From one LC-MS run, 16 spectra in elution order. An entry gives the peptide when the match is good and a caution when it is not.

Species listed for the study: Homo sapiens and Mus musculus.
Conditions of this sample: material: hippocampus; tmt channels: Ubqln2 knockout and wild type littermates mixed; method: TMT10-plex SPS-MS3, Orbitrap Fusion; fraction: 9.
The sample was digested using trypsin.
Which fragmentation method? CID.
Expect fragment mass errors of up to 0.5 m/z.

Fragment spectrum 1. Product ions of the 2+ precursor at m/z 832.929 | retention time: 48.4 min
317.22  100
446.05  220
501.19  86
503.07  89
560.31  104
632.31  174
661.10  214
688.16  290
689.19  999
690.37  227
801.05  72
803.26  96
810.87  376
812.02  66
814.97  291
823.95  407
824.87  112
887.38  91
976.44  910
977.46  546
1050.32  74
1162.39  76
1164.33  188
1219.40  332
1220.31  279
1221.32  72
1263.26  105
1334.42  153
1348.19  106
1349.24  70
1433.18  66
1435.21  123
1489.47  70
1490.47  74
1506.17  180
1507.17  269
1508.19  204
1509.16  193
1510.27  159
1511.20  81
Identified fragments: 501.19 [y5] | 976.44 [y9] | 1162.39 [y11] | 1219.40 [y12] | 446.05 [b2] | 503.07 [b3] | 689.19 [b5] | 887.38 [b7] | 1050.32 [b8] | 1164.33 [b9] | 1334.42 [b11] | 1490.47 [b13] | 661.10 [a5] | 823.95 [precursor-H2O++] | 690.37 [b5 isotope] | 977.46 [y9 isotope] | 1220.31 [y12 isotope]
Sequence: [+229.1629]-SQ[+0.9840]GGEPTYNVAVGR
Assignment confidence: almost certain
Modified residues: a TMT 6/10/11-plex tag on the N-terminus and deamidation on Q2; Molecular formula: C68[13C]4H114N19[15N]O25; Theoretical neutral mass: 1663.8369 Da; Intensity explained: 60%; Neutral mass: 1663.843 Da; Order taken from the database: S1-Q2, G4-E5, P6-T7, V10-A11, V12-G13

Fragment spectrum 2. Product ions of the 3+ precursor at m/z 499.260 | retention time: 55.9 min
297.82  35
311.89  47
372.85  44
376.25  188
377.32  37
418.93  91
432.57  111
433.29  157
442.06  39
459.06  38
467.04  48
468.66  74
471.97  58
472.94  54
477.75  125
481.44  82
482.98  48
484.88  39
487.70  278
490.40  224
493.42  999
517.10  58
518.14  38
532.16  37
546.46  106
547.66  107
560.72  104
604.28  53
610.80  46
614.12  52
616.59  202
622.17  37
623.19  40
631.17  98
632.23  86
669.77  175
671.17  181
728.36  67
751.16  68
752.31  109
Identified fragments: 517.10 [y4] | 459.06 [b2] | 622.17 [b3] | 751.16 [b4] | 376.25 [b4++] | 432.57 [b5++] | 490.40 [b6++] | 547.66 [b7++] | 560.72 [y9-H2O++] | 493.42 [precursor-H2O+++]
Sequence: [+229.1629]-QTYELN[+0.9840]DLNR
Assignment confidence: more likely than not
Close rivals: [+229.1629]-Q[+0.9840]TYELNDLNR (less likely); [+229.1629]-QTYELNDLN[+0.9840]R (less likely)
Positional isomers that this scan does not fully resolve.
Neutral mass: 1494.758 Da

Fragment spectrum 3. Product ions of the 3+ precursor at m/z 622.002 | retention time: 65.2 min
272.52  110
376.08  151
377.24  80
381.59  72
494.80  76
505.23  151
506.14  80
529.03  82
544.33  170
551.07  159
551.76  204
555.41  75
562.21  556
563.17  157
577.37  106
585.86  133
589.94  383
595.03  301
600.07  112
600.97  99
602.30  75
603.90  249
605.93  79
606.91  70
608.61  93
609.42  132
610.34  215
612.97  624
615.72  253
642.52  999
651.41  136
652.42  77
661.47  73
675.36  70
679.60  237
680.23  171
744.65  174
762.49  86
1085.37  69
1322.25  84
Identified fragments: 376.08 [y1] | 505.23 [y2] | 562.21 [y3] | 675.36 [y4] | 762.49 [y5] | 381.59 [y5++] | 494.80 [b7++] | 551.76 [b8++] | 595.03 [b9++] | 651.41 [b10++] | 679.60 [b11++] | 544.33 [y3-H2O] | 585.86 [b9-H2O++] | 642.52 [b10-H2O++] | 615.72 [precursor-H2O+++] | 563.17 [y3 isotope]
Sequence: [+229.1629]-ENTENNGLSIGEK[+229.1629] isolated at M+1
Assignment confidence: highly likely
Modified residues: a TMT 6/10/11-plex tag on the N-terminus and a TMT 6/10/11-plex tag on K13; Molecular formula: C72[13C]8H133N19[15N]2O29; Theoretical neutral mass: 1861.9787 Da; Intensity explained: 52%; Protein match: Zinc finger FYVE domain-containing protein 16 (Zfyve16, Q80U44); Species: Mus musculus; Neutral mass: 1862.984 Da (M+1 peak); Order taken from the database: E1-G7

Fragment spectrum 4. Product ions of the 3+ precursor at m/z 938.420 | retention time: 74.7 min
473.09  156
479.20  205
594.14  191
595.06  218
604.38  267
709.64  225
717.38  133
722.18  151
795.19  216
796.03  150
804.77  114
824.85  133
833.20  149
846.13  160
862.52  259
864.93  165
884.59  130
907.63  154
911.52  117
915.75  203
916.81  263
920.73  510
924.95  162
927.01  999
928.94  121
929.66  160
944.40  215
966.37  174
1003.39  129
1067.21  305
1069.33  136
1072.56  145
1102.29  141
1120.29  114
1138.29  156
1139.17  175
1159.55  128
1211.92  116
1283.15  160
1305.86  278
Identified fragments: 479.20 [y4] | 594.14 [y5] | 722.18 [y6] | 966.37 [y8] | 1067.21 [y9] | 1138.29 [y10] | 717.38 [b4] | 944.40 [b6] | 1072.56 [b7] | 795.19 [b12++] | 833.20 [y7-H2O] | 1120.29 [y10-H2O] | 864.93 [b14-H2O++] | 604.38 [b3 or y11-H2O++]
Sequence: [+229.1629]-C[+57.0215]TILQVQDETNGSATDEQDSGC[+57.0215]R
Assignment confidence: highly likely
Modified residues: a TMT 6/10/11-plex tag on the N-terminus, carbamidomethylation on C1 and carbamidomethylation on C22; Molecular formula: C107[13C]4H182N33[15N]O47S2; Theoretical neutral mass: 2812.2443 Da; Intensity explained: 32%; Protein match: Death-inducer obliterator 1 (Dido1, Q8C9B9); Species: Mus musculus; Neutral mass: 2812.238 Da; Order taken from the database: C1-L4, Q5-V6, D8-G12, D16-E17, S20-R23

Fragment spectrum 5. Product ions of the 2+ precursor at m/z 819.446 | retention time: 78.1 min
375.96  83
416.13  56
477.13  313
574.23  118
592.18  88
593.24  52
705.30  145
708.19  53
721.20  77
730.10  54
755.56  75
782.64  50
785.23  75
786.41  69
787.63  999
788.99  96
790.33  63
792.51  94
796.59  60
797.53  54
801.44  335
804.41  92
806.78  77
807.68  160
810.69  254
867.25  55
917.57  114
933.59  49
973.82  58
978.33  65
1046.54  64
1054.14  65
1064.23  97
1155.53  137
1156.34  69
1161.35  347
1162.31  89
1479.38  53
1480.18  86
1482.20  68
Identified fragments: 375.96 [y1] | 477.13 [y2] | 592.18 [y3] | 721.20 [y4] | 933.59 [y6] | 1064.23 [y7] | 416.13 [b2] | 574.23 [b4] | 705.30 [b5] | 917.57 [b7] | 1161.35 [b9] | 790.33 [a6] | 1162.31 [b9 isotope]
Sequence: [+229.1629]-GESAMLVEN[+0.9840]TK[+229.1629]
Assignment confidence: almost certain
Modified residues: a TMT 6/10/11-plex tag on the N-terminus, deamidation on N9 and a TMT 6/10/11-plex tag on K11; Molecular formula: C64[13C]8H122N14[15N]2O24S; Theoretical neutral mass: 1636.8748 Da; Intensity explained: 33%; Protein match: Reticulon-4 (Rtn4, Q99P72); Species: Mus musculus; Neutral mass: 1636.877 Da; Order taken from the database: G1-E2, S3-A4, L6-V7

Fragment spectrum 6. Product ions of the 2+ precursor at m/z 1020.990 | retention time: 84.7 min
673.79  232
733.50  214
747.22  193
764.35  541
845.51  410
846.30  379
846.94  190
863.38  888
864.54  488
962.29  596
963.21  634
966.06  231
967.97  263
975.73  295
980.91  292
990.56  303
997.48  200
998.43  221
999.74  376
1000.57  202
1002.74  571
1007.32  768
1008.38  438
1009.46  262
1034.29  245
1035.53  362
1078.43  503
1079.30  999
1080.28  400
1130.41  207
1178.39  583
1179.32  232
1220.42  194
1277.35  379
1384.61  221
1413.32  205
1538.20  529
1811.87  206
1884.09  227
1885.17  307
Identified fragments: 1007.32 [y8] | 1078.43 [y9] | 764.35 [b4] | 863.38 [b5] | 1130.41 [b8] | 864.54 [b5 isotope] | 1008.38 [y8 isotope]
Sequence: [+229.1629]-C[+57.0215]IC[+57.0215]TVVAPQQTMC[+57.0215]SR isolated at M+1
Assignment confidence: highly likely
Modified residues: a TMT 6/10/11-plex tag on the N-terminus, carbamidomethylation on C1, carbamidomethylation on C3 and carbamidomethylation on C13; Molecular formula: C79[13C]4H143N24[15N]O26S4; Theoretical neutral mass: 2038.9623 Da; Intensity explained: 26%; Neutral mass: 2039.965 Da (M+1 peak); Order taken from the database: C1-T4, Q9-R15

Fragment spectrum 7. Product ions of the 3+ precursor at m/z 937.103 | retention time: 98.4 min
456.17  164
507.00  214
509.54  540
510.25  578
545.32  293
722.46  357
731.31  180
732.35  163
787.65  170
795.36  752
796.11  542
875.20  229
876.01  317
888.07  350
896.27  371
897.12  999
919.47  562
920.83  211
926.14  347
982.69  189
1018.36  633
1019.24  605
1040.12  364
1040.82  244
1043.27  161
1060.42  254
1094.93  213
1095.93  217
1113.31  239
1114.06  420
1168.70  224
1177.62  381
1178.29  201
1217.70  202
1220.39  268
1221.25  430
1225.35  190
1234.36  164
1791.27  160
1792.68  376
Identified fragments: 507.00 [y2] | 722.46 [y4] | 1018.36 [y7] | 545.32 [y8++] | 795.36 [y12++] | 875.20 [y13++] | 982.69 [y15++] | 1040.12 [y16++] | 1113.31 [y17++] | 1177.62 [y18++] | 1234.36 [y19++] | 456.17 [b4] | 731.31 [b6] | 1060.42 [b9] | 1220.39 [b10] | 896.27 [b15++] | 1094.93 [b19++] | 1217.70 [b21++] | 1168.70 [y18-H2O++] | 1043.27 [b9-NH3] | 1225.35 [y19-H2O++ or y19-NH3++]
Sequence: NEVLQFNTNC[+57.0215]PEC[+57.0215]NAPAQTNMK[+229.1629]
Assignment confidence: almost certain
Modified residues: carbamidomethylation on C10, carbamidomethylation on C13 and a TMT 6/10/11-plex tag on K22; Molecular formula: C113[13C]4H186N33[15N]O40S3; Theoretical neutral mass: 2808.2832 Da; Intensity explained: 45%; Protein match: Zinc finger protein ZPR1 (Zpr1, Q62384); Species: Mus musculus; Neutral mass: 2808.287 Da; Order taken from the database: N1-V3, T8-N9, P11-N14, P16-Q18

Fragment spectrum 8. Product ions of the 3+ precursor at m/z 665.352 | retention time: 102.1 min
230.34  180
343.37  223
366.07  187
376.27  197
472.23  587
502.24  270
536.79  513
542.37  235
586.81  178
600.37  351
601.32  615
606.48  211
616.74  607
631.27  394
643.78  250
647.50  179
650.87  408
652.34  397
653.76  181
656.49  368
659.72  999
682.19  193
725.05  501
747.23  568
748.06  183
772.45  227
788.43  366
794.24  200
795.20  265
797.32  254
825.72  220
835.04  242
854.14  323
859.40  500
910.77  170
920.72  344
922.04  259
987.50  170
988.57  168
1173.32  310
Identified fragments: 502.24 [y4] | 631.27 [y5] | 794.24 [y6] | 825.72 [y13++] | 472.23 [b6++] | 536.79 [b7++] | 682.19 [b9++] | 797.32 [b11++] | 854.14 [b12++] | 910.77 [b13++] | 788.43 [b11-H2O++] | 747.23 [y12++ or b10++]
Sequence: [+229.1629]-DREELAQ[+0.9840]QYETILR
Assignment confidence: almost certain
Modified residues: a TMT 6/10/11-plex tag on the N-terminus and deamidation on Q7; Molecular formula: C83[13C]4H141N22[15N]O30; Theoretical neutral mass: 1993.0319 Da; Intensity explained: 31%; Protein match: Synaptic vesicle glycoprotein 2A (Sv2a, Q9JIS5); Species: Mus musculus; Neutral mass: 1993.034 Da; Order taken from the database: R2-A6

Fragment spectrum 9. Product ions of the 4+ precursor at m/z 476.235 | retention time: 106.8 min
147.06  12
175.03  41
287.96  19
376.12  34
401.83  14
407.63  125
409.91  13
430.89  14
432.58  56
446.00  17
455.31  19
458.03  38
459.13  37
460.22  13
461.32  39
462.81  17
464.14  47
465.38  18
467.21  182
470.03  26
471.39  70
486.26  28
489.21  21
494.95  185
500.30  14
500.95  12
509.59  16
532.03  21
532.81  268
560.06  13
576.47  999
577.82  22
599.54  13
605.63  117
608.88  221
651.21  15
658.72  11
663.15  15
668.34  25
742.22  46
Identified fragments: 175.03 [y1] | 576.47 [y6 or y12++] | 471.39 [precursor-H2O++++]
Sequence: [+229.1629]-EQMMNSSISSGSGSLR isolated at M+2
Assignment confidence: less likely
Neutral mass: 1900.911 Da (M+2 peak)

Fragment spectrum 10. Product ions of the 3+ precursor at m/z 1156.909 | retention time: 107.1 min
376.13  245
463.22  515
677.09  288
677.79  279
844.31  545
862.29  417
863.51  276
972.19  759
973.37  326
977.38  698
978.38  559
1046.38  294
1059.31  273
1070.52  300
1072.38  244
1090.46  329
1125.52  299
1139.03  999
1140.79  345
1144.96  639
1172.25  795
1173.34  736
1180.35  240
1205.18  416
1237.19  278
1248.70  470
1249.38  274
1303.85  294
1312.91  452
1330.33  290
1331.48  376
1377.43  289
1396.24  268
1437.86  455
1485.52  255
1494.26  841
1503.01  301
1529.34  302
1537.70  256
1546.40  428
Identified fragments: 376.13 [y1] | 463.22 [y2] | 677.09 [y4] | 862.29 [y6] | 977.38 [y7] | 1090.46 [y8] | 1377.43 [y11] | 1205.18 [y21++] | 1248.70 [y22++] | 1312.91 [y24++] | 844.31 [b5] | 972.19 [b7] | 1059.31 [b8] | 1172.25 [b9] | 1330.33 [b11] | 1046.38 [b18++] | 1396.24 [b25++] | 1503.01 [b27++] | 1546.40 [b28++] | 1072.38 [y8-H2O] | 1180.35 [b21-H2O++] | 1237.19 [b22-H2O++] | 1437.86 [b26-H2O++] | 1494.26 [b27-H2O++] | 1537.70 [b28-H2O++] | 1303.85 [b23++ or y24-H2O++] | 973.37 [b7 isotope] | 1173.34 [b9 isotope]
Sequence: [+229.1629]-DDQQQGASLGTSQDNSQTSSLIDGQTLSK[+229.1629] isolated at M+1
Assignment confidence: highly likely
Modified residues: a TMT 6/10/11-plex tag on the N-terminus and a TMT 6/10/11-plex tag on K29; Molecular formula: C135[13C]8H237N39[15N]2O58; Theoretical neutral mass: 3466.7065 Da; Intensity explained: 71%; Protein match: Long-chain-fatty-acid--CoA ligase ACSBG1 (Acsbg1, Q99PU5); Species: Mus musculus; Neutral mass: 3467.705 Da (M+1 peak); Order taken from the database: D1-Q5, G6-A7, G10-T11, S12-T18, S19-L21, G24-Q25, T26-L27

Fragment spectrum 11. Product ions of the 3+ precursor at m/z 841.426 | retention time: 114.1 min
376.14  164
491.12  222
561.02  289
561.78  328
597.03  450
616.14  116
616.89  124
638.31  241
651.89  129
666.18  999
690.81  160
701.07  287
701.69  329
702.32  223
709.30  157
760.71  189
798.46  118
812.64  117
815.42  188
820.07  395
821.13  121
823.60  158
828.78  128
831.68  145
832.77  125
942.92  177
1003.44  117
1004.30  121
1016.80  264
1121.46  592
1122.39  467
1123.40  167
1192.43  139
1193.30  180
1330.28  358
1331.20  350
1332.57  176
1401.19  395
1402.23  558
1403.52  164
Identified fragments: 376.14 [y1] | 491.12 [y2] | 638.31 [y3] | 709.30 [y4] | 1121.46 [y8] | 1192.43 [y9] | 597.03 [y9++] | 760.71 [y13++] | 1003.44 [b8] | 616.14 [b11++] | 1330.28 [b12] | 666.18 [b12++] | 701.69 [b13++] | 942.92 [b18++] | 1016.80 [b19++] | 1122.39 [y8 isotope] | 1331.20 [b12 isotope]
Sequence: [+229.1629]-GC[+57.0215]GEVN[+0.9840]GVNGGVAPSVEAFDK[+229.1629]
Assignment confidence: more likely than not
Close rivals: [+229.1629]-GC[+57.0215]GEVNGVN[+0.9840]GGVAPSVEAFDK[+229.1629] (less likely)
Positional isomers that this scan does not fully resolve.
Neutral mass: 2521.256 Da

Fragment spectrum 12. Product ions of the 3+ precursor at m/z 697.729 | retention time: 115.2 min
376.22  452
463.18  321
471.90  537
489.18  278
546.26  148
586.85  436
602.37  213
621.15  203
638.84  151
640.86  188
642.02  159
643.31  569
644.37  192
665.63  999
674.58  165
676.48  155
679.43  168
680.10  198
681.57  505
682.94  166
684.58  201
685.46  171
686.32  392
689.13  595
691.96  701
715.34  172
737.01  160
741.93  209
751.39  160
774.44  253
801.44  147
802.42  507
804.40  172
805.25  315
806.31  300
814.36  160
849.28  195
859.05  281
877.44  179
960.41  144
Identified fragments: 376.22 [y1] | 463.18 [y2] | 805.25 [y5] | 471.90 [b7++] | 586.85 [b9++] | 643.31 [b10++] | 814.36 [b13++]
Sequence: [+229.1629]-GRDPTADVMLLTQSK[+229.1629] isolated at M+1
Assignment confidence: about even
Neutral mass: 2090.165 Da (M+1 peak)

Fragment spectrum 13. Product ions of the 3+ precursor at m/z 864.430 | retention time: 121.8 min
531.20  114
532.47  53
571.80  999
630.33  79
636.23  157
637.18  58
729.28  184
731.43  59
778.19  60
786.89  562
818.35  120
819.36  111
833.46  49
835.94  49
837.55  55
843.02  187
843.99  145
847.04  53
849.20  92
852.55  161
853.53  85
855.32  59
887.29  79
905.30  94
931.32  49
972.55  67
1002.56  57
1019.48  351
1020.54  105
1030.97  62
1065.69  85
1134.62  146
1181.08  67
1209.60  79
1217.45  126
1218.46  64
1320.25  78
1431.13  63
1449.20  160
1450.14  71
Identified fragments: 531.20 [y5] | 630.33 [y6] | 731.43 [y7] | 818.35 [y8] | 1019.48 [y10] | 1134.62 [y11] | 571.80 [b7++] | 636.23 [b8++] | 729.28 [b10++] | 786.89 [b11++] | 1030.97 [b16++] | 972.55 [b15-H2O++] | 905.30 [y9 or y17++] | 1020.54 [y10 isotope]
Sequence: [+229.1629]-RWPLMNDEGEDNSSTVSIVGR
Assignment confidence: highly likely
Modified residues: a TMT 6/10/11-plex tag on the N-terminus; Molecular formula: C106[13C]4H176N31[15N]O38S; Theoretical neutral mass: 2590.2649 Da; Intensity explained: 59%; Neutral mass: 2590.268 Da; Order taken from the database: R1-D7, G9-E10, N12-S13, S17-R21

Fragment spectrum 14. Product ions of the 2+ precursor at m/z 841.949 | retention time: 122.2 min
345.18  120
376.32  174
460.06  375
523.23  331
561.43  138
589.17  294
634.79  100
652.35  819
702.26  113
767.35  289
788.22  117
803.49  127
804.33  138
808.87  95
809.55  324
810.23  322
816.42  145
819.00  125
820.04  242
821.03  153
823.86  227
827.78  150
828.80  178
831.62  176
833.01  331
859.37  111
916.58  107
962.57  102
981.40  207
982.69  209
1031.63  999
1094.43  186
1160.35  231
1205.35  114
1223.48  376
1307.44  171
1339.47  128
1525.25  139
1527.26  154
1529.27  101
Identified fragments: 376.32 [y1] | 523.23 [y2] | 652.35 [y3] | 767.35 [y4] | 981.40 [y6] | 1094.43 [y7] | 1223.48 [y8] | 345.18 [b1] | 460.06 [b2] | 589.17 [b3] | 702.26 [b4] | 803.49 [b5] | 916.58 [b6] | 1031.63 [b7] | 1160.35 [b8] | 1307.44 [b9] | 833.01 [precursor-H2O++]
Sequence: [+229.1629]-DDQ[+0.9840]ITLDEFK[+229.1629]
Assignment confidence: almost certain
Modified residues: a TMT 6/10/11-plex tag on the N-terminus, deamidation on Q3 and a TMT 6/10/11-plex tag on K10; Molecular formula: C69[13C]8H121N13[15N]2O26; Theoretical neutral mass: 1681.8816 Da; Intensity explained: 59%; Neutral mass: 1681.883 Da; Order taken from the database: none

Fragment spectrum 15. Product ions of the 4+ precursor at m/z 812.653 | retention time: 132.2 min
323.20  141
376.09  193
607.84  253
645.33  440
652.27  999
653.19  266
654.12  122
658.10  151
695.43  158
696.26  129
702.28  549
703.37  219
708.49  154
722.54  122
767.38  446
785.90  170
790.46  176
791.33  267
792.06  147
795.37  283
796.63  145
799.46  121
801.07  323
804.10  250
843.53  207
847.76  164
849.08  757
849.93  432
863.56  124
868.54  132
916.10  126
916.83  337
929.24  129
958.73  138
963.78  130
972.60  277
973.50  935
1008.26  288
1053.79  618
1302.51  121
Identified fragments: 376.09 [y1] | 645.33 [y4] | 323.20 [y4++] | 1302.51 [y11] | 708.49 [y12++] | 849.08 [y15++] | 929.24 [y16++] | 972.60 [y17++] | 1008.26 [y18++] | 916.83 [b16++] | 791.33 [y14-H2O++] | 652.27 [b11++ or y11++] | 702.28 [y5 or b5]
Sequence: [+229.1629]-DEGGNDQSSLASC[+57.0215]PALIPSTDSLGPGDK[+229.1629] isolated at M+1
Assignment confidence: about even
Close rivals: [+229.1629]-DEGGN[+0.9840]DQSSLASC[+57.0215]PALIPSTDSLGPGDK[+229.1629] (less likely)
The extra dalton could be deamidation or an isotope peak.
Protein match: Protein phosphatase 1 regulatory subunit 37 (Ppp1r37, Q8BKR5); Species: Mus musculus; Neutral mass: 3246.583 Da (M+1 peak)

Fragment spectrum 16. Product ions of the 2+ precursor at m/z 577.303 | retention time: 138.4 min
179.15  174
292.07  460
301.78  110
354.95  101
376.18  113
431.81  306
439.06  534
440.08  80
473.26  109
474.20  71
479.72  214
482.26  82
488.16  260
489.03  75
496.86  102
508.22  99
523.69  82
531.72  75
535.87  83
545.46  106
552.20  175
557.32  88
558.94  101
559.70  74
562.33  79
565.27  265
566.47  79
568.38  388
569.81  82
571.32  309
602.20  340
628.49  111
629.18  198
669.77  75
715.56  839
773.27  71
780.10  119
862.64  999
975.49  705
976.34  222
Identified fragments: 179.15 [y1] | 292.07 [y2] | 439.06 [y3] | 552.20 [y4] | 602.20 [b3] | 715.56 [b4] | 862.64 [b5] | 975.49 [b6] | 568.38 [precursor-H2O++] | 440.08 [y3 isotope] | 976.34 [b6 isotope]
Sequence: [+229.1629]-MQLIM[+15.9949]LC[+57.0215]
Assignment confidence: almost certain
Modified residues: a TMT 6/10/11-plex tag on the N-terminus, oxidation on M5 and carbamidomethylation on C7; Molecular formula: C46[13C]4H89N10[15N]O13S3; Theoretical neutral mass: 1152.5908 Da; Intensity explained: 57%; Protein match: Glutathione S-transferase Mu 1 (Gstm1, P10649); Species: Mus musculus; Neutral mass: 1152.591 Da; Order taken from the database: M1-L3